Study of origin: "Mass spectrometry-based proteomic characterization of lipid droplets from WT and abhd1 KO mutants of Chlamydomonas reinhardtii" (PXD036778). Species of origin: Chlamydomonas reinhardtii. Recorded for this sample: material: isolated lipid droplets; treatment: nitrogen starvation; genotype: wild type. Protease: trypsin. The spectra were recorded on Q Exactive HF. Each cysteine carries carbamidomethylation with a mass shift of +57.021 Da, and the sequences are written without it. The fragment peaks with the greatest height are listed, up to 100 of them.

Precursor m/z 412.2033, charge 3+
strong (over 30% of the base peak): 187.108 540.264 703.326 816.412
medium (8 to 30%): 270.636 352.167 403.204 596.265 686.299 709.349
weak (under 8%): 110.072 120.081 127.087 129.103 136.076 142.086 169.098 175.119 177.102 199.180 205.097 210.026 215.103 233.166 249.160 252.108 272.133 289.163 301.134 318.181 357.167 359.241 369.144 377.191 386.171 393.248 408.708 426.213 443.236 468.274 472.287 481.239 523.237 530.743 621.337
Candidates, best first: {"DVGFIYHNNR": "99%"}
Modifications: none; Elemental formula: C55H79N17O16; Monoisotopic mass: 1233.5891 Da; Precursor mass error: -0.8 ppm; Explained intensity: 82%; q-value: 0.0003; Protein's organism: Chlamydomonas reinhardtii
What each peak is: 110.072 [immonium H], 120.081 [immonium F], 136.076 [immonium Y], 175.119 [y(1)+], 177.102 [internal GF-CO], 187.108 [a(2)+], 205.097 [internal GF], 215.103 [b(2)+], 252.108 [internal HN], 270.636 [y(4)++], 272.133 [y(2)-NH3+], 289.163 [y(2)+], 318.181 [internal GFI], 352.167 [y(5)++], 403.204 [y(3)+], 408.708 [y(6)++], 523.237 [y(4)-NH3+], 530.743 [b(9)++], 540.264 [y(4)+], 686.299 [y(5)-NH3+], 703.326 [y(5)+], 816.412 [y(6)+]